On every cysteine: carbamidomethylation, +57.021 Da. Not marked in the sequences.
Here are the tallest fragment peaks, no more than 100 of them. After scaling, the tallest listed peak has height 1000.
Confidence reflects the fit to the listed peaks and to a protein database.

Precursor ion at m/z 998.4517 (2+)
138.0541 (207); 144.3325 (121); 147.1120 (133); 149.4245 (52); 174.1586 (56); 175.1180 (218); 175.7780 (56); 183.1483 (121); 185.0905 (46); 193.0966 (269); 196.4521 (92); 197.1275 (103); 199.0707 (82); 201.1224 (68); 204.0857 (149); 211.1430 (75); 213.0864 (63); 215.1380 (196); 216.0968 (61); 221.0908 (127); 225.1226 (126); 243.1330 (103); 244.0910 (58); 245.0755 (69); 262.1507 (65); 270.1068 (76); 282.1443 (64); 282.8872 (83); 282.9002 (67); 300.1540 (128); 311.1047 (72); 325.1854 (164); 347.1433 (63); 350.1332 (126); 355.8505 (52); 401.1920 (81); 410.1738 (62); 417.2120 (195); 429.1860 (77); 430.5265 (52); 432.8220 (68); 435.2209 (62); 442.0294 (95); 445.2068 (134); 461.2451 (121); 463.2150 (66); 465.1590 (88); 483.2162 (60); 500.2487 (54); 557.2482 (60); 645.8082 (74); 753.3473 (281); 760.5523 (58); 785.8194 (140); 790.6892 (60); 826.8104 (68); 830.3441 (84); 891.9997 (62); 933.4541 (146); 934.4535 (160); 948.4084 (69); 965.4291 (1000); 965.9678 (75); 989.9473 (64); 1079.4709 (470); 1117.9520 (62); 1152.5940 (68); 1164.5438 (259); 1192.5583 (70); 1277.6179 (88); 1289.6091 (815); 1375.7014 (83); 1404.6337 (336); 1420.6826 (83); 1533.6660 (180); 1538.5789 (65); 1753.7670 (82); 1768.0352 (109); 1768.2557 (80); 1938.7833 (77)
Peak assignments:
mz,ion
175.12,y1 +R
461.25,y4 +ATN
753.35,y6 +YE
965.43,y8 +PD
483.22,y8(2+)
1079.47,y9 +N
1192.56,y10 +I
1289.61,y11 +P
1404.63,y12 +D
1533.67,y13 +E
1753.77,y15 +GY
243.13,b2 +EI
300.15,b3 +G
463.22,b4 +Y
948.41,y8-NH3
225.12,b2-H2O
282.14,b3-H2O
445.21,b4-H2O
215.14,a2
435.22,a4
183.15,internal PI-CO
185.09,internal DP-CO
193.10,internal GY-CO
211.14,internal PI
213.09,internal DP
216.10,internal TN
221.09,internal GY
245.08,internal ED
325.19,internal PIN
350.13,internal GYE
465.16,internal GYED
Proposed peptide: EIGYEDPINPDYEATNR (near certain, 99%)
Molecular formula: C86H126N22O33
Calculated monoisotopic mass: 1994.8858 Da
Share of listed intensity explained: 57%
Backbone bonds with an ion: 11 of 16
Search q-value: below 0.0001
Protein match: Proline dehydrogenase (prodha, A0A671XPG6)
Location: 478-494
Observed mass: 1994.889 Da
Order not fixed by the main ion series: E1-I2, P10-D11, Y12-E13, A14-N16

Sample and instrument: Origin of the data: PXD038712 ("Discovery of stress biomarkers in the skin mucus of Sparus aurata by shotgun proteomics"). The sample comes from Sparus aurata. The sample: material: skin mucus; treatment: hypoxia. Protease used: trypsin. MS instrument: Q Exactive.